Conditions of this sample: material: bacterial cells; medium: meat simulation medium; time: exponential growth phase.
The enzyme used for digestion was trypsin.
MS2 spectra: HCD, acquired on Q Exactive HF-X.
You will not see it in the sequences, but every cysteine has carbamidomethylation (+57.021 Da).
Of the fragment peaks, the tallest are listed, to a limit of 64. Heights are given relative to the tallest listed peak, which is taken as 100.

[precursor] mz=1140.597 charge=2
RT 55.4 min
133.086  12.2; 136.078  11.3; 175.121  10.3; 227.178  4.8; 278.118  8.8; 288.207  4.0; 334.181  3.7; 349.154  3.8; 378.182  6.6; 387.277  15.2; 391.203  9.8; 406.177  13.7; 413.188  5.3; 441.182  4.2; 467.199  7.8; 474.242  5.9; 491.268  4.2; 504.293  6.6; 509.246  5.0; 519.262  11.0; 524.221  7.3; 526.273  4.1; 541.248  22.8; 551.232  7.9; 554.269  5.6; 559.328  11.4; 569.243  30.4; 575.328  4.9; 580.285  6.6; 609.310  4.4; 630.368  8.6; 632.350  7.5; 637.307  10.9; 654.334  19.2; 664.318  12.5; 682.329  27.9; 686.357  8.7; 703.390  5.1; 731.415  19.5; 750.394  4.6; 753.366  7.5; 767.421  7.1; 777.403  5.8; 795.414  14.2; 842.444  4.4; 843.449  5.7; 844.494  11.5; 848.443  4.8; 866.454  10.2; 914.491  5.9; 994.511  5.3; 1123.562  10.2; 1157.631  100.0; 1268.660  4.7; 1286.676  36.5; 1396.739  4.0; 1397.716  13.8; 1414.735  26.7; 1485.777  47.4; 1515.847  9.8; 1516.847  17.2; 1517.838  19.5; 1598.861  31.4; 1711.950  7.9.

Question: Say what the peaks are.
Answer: 175.121 = y1 +R | 288.207 = y2 +I | 387.277 = y3 +V | 559.328 = y5 +GD | 630.368 = y6 +A | 731.415 = y7 +T | 844.494 = y8 +I | 1157.631 = y11 +PSE | 1286.676 = y12 +E | 1414.735 = y13 +Q | 1485.777 = y14 +A | 1598.861 = y15 +L | 1711.950 = y16 +I | 349.154 = b4 | 406.177 = b5 +G | 569.243 = b6 +Y | 682.329 = b7 +I | 795.414 = b8 +L | 866.454 = b9 +A | 994.511 = b10 +Q | 1123.562 = b11 +E | 1268.660 = y12-H2O | 1397.716 = y13-NH3 | 551.232 = b6-H2O | 664.318 = b7-H2O | 777.403 = b8-H2O | 848.443 = b9-H2O | 378.182 = a5 | 541.248 = a6 | 654.334 = a7 | 767.421 = a8 | 227.178 = internal IL | 278.118 = internal YGG | 334.181 = internal GYI | 391.203 = internal GGYI | 441.182 = internal YGGY | 136.078 = Y immonium

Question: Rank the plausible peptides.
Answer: GAYGGYILAQEPSEITAGDVIR
Confidence: 99%

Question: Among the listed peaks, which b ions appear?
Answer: b4, b5, b6, b7, b8, b9, b10 and b11.